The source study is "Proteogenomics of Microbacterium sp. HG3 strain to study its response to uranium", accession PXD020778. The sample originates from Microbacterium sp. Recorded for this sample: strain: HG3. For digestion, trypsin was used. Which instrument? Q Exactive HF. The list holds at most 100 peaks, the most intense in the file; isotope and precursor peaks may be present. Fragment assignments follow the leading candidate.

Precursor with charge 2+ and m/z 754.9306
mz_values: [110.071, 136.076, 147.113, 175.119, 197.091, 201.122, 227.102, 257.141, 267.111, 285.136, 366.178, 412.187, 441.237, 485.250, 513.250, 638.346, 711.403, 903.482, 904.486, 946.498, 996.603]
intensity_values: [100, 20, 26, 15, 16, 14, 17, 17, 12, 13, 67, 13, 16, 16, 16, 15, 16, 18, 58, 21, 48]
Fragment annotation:
* 147.113 = y1+ +K
* 996.603 = y9+
* 366.178 = b3+ +VEH
* 513.250 = b4+ +F
* 201.122 = a2+
* 485.250 = a4+
* 257.141 = HF-CO internal
* 267.111 = EH internal
* 285.136 = HF internal
* 638.346 = PAQDLL internal
* 110.071 = imm H
Suggested sequence: VEHFPAQDLLIVK, probable, 90%
Monoisotopic mass: 1507.8399 Da
Precursor error: +4.5 ppm
Intensity explained: 62%
Cleavages seen: 3 of 12
From protein: Ribosome maturation factor RimM (rimM, A0ACD4B1K8)